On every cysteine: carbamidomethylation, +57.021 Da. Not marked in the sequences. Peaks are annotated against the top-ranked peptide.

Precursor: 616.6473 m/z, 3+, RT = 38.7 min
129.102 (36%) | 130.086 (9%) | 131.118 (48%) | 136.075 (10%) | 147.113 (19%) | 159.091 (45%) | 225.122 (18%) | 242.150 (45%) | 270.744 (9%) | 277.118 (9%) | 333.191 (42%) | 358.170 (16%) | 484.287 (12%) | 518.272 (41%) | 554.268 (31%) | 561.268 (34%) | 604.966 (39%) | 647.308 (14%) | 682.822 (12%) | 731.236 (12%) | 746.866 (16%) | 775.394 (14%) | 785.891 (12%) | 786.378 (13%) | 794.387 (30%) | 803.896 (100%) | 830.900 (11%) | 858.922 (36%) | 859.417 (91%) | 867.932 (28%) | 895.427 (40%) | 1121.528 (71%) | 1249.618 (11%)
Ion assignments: [(147.113, "y1+"), (333.191, "y2+"), (518.272, "y4+"), (647.308, "y5+"), (794.387, "y6+"), (895.427, "y7+"), (1121.528, "y9+"), (561.268, "y9++"), (1249.618, "y10+"), (682.822, "y11++"), (803.896, "y12++"), (867.932, "y13++"), (242.150, "b2+"), (484.287, "b3+"), (129.102, "y1-H2O+"), (130.086, "y1-NH3+"), (858.922, "y13-H2O++"), (859.417, "y13-NH3++"), (225.122, "b2-NH3+"), (277.118, "int FE"), (358.170, "int K(gg)D"), (159.091, "immonium W")]
Peptide: IQK(gg)DKPETFEGQWK - confident
Monoisotopic mass: 1846.9214 Da | Precursor mass error: -0.7 ppm | Cleavages seen: 11 of 13 | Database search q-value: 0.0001 | From protein: Methylsterol monooxygenase 1 (Msmo1, Q9CRA4) | Species: Mus musculus | Order not fixed by the main ion series: P6-E7, G11-Q12

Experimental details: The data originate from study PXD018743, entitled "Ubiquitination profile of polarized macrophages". Source species: Mus musculus. Sample details: material: macrophages; treatment: vehicle (PBS); extract: K-ε-GG ubiquitin remnant peptide enrichment. Protein cleavage by trypsin. Peptides were fragmented with HCD and the spectra were recorded on Q Exactive.